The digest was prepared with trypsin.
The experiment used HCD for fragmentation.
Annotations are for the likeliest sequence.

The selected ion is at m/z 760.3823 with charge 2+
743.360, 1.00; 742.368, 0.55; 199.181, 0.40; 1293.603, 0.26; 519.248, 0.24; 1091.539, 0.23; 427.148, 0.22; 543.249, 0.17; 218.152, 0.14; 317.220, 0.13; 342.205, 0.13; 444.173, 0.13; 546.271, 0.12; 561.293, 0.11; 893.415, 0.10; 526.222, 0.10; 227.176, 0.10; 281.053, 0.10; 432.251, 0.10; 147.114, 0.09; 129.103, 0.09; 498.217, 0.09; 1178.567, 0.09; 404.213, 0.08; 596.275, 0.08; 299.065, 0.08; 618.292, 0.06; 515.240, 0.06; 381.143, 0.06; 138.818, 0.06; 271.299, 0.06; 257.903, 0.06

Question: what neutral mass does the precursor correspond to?
From (m/z − 1.00728) × 2 we get 1518.750 Da.

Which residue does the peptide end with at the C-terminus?
Lysine (K)

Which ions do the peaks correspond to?
147.114: y1+ +K | 218.152: y2+ +A | 404.213: y4+ +GE | 519.248: y5+ +N[+0.9840] | 893.415: y9+ | 1091.539: y11+ +PT | 546.271: y11++ | 1178.567: y12+ +S | 1293.603: y13+ +D | 227.176: b2+ +II | 342.205: b3+ +D | 129.103: y1-H2O+ | 199.181: a2+

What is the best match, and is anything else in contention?
IIDSPTSTSVN[+0.9840]GEAK
Estimated confidence: firm, 98%